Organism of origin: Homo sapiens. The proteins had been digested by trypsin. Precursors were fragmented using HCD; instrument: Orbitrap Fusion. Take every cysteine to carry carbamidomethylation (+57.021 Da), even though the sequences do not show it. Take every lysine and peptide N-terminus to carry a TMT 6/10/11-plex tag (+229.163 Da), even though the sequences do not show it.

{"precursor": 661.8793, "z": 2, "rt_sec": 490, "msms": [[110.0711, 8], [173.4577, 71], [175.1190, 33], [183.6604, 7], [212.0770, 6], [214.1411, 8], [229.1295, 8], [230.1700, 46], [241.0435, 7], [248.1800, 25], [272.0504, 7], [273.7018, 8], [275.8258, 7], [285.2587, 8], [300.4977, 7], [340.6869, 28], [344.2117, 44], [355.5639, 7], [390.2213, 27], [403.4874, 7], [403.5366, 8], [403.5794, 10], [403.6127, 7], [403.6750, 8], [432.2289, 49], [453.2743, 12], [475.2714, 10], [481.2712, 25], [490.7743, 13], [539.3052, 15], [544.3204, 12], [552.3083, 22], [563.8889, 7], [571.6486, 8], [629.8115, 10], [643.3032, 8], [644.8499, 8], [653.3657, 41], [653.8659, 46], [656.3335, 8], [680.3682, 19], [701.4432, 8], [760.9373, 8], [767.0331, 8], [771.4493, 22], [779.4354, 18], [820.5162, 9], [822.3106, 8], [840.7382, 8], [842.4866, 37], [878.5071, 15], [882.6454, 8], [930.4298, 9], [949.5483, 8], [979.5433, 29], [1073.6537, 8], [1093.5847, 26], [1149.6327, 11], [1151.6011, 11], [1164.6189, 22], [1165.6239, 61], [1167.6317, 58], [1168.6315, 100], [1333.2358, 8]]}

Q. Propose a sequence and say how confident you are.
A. NHAQVVAQAR (99%)

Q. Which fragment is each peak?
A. 230.1700 tag ion | 653.8659 precursor-NH3++ 13C | 344.2117 b1 | 653.3657 precursor-NH3++ | 842.4866 y8 | 175.1190 y1 | 979.5433 y9 | 390.2213 b5++ | 481.2712 b2 | 552.3083 b3 | 771.4493 y7 | 680.3682 b4 | 779.4354 b5 | 878.5071 b6 | 539.3052 b8++ | 544.3204 y5 | 453.2743 a2 | 475.2714 b7++ | 229.1295 y2-NH3 | 949.5483 b7 | 110.0711 imm(H)

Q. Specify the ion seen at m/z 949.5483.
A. m/z 949.5483: b7, the first 7 residues (NHAQVVA), charge 1+.

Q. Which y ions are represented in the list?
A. y1, y5, y7, y8 and y9.

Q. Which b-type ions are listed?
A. b1, b2, b3, b4, b5, b6, b7 and b8.